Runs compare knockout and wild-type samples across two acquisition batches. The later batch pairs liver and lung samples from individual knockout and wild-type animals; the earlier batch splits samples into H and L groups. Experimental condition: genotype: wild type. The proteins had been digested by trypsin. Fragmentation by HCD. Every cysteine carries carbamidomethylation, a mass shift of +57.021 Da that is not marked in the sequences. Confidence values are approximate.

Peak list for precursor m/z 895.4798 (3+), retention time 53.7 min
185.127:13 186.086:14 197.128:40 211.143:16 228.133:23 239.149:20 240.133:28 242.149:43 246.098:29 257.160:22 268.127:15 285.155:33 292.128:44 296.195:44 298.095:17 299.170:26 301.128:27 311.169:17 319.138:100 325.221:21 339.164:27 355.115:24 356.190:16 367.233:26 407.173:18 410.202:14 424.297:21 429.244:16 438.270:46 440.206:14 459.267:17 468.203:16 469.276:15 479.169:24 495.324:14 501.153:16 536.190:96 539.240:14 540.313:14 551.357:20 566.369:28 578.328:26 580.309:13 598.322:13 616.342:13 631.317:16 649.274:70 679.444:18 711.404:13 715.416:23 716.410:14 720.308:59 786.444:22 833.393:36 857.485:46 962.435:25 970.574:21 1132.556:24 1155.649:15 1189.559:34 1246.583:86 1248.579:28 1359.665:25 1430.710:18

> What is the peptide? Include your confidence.
* YQKPVVAAIQGVALGGGLELALGCHY [99%]

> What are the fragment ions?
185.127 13 internal-AI
186.086 14 internal-QG
197.128 40 internal-PV
211.143 16 ?
228.133 23 internal-GVA
239.149 20 ?
240.133 28 ?
242.149 43 internal-IQ
246.098 29 ?
257.160 22 internal-QK
268.127 15 ?
285.155 33 internal-QGV
292.128 44 b2
296.195 44 internal-PVV
298.095 17 internal-CH
299.170 26 internal-IQG
301.128 27 y2-H2O
311.169 17 ?
319.138 100 y2
325.221 21 internal-KPV
339.164 27 ?
355.115 24 internal-GCH
356.190 16 internal-QGVA
367.233 26 internal-PVVA
407.173 18 ?
410.202 14 ?
424.297 21 ?
429.244 16 b8^2
438.270 46 internal-PVVAA
440.206 14 ?
459.267 17 ?
468.203 16 internal-LGCH
469.276 15 ?
479.169 24 y3
495.324 14 ?
501.153 16 ?
536.190 96 y4
539.240 14 ?
540.313 14 ?
551.357 20 internal-PVVAAI
566.369 28 ?
578.328 26 b11^2
580.309 13 ?
598.322 13 ?
616.342 13 b5
631.317 16 ?
649.274 70 y5
679.444 18 ?
711.404 13 b14-NH3^2
715.416 23 b6
716.410 14 ?
720.308 59 y6
786.444 22 b7
833.393 36 y7
857.485 46 b8
962.435 25 y8
970.574 21 b9
1132.556 24 ?
1155.649 15 b11
1189.559 34 y11
1246.583 86 y12
1248.579 28 ?
1359.665 25 y13
1430.710 18 y14

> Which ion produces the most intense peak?
m/z 319.138 = y2; the last 2 residues (HY), charge 1+.

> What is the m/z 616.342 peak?
m/z 616.342 is labelled b5, which refers to the first 5 residues (YQKPV), charge 1+.

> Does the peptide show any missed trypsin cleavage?
Missed cleavages: none.